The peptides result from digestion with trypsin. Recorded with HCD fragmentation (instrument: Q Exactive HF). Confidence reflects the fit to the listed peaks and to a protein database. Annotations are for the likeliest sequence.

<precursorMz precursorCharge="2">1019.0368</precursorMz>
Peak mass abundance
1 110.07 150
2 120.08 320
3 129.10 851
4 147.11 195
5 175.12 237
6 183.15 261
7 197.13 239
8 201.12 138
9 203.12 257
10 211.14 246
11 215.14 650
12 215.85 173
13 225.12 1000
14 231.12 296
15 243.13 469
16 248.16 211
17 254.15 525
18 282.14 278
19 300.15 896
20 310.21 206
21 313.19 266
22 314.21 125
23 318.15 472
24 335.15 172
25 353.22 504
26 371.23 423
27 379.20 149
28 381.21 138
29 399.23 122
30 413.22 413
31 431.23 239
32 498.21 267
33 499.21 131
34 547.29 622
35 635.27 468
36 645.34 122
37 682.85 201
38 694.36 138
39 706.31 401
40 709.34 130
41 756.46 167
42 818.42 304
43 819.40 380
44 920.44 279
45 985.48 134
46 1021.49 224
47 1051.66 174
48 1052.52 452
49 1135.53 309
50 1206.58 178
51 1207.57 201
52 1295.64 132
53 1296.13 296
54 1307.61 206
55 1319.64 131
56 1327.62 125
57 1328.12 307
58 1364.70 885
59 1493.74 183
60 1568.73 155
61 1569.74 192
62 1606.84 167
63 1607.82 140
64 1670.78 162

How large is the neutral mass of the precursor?
Taking the proton mass 1.00728 off the m/z and then multiplying by 2 gives 2036.059 Da.

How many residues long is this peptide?
It has 18 residues.

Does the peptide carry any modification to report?
No, none.

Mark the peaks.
{"y12": 1364.70, "y1-H2O": 129.10, "y5": 547.29, "b3": 318.15, "y9": 1052.52, "b4-H2O": 413.22, "imm. F": 120.08, "b2": 231.12, "int. PSK": 313.19, "a2": 203.12, "b4": 431.23, "y2": 248.16, "y12++": 682.85, "y1": 147.11, "y13": 1493.74, "y3": 379.20, "y6": 694.36, "int. SIL": 314.21}

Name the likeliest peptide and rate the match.
MVSILEPSKPNFFPAMTK
Assignment confidence: 0.99
Likely interfering peptide: ELGVPIVM(ox)HDYLTGGFTANTTLAHYC(cam)R (3+, m/z 1018.16): y1 175.12, b2 243.13, b3 300.15, y3 498.21, y4 635.27, y5 706.31, y7 920.44, y8 1021.49, y9 1135.53, y10 1206.58, y11 1307.61, y14 1568.73